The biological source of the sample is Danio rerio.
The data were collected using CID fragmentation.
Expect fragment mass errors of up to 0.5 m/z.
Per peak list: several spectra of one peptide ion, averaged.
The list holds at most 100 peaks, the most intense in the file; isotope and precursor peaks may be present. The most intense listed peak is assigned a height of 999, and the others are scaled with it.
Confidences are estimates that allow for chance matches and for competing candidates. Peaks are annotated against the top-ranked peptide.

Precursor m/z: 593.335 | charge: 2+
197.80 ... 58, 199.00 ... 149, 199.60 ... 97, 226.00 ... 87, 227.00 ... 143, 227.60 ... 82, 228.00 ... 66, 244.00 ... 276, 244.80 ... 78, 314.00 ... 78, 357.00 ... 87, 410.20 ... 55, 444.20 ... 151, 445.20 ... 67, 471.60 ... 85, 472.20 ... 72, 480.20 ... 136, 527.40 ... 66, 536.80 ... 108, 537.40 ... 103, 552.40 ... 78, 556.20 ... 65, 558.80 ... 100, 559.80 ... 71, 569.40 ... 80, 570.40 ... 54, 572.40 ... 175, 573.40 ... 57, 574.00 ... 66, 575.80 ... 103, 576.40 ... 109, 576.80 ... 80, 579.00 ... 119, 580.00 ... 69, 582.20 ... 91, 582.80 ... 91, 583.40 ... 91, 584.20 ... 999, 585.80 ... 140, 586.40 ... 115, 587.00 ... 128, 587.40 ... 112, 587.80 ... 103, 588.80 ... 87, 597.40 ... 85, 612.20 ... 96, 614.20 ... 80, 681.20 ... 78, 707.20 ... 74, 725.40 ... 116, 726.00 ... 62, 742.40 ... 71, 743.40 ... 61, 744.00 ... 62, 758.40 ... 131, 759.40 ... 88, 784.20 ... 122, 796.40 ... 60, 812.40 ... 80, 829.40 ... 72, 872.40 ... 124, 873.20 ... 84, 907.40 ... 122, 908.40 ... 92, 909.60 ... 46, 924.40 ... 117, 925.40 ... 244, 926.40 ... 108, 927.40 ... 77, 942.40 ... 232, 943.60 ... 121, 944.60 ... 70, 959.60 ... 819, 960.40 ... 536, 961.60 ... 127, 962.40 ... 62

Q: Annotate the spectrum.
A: a2 199.00, y2-H2O 226.00, b2 or y2-NH3 227.00, y2 244.00, b3 314.00, y3 357.00, b4-H2O 410.20, y4 444.20, y8++ 480.20, y9++ 536.80, y5 572.40, y5 iso1 573.40, parent-H2O++ 584.20, b5 614.20, b6 742.40, y6 758.40, b7-NH3 812.40, b7 829.40, y7 872.40, b8-H2O 924.40, b8-NH3 925.40, b8-NH3 iso1 926.40, b8 942.40, b8 iso1 943.60, y8 959.60, y8 iso1 960.40

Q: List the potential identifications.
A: ILSNWQSLPK
ID confidence: 99%

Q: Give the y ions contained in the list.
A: y2, y3, y4, y5, y6, y7, y8 and y9.

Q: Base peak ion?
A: The m/z 584.20 peak is parent-H2O++, meaning the whole peptide after loss of water.

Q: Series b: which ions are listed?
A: b3, b5, b6, b7 and b8.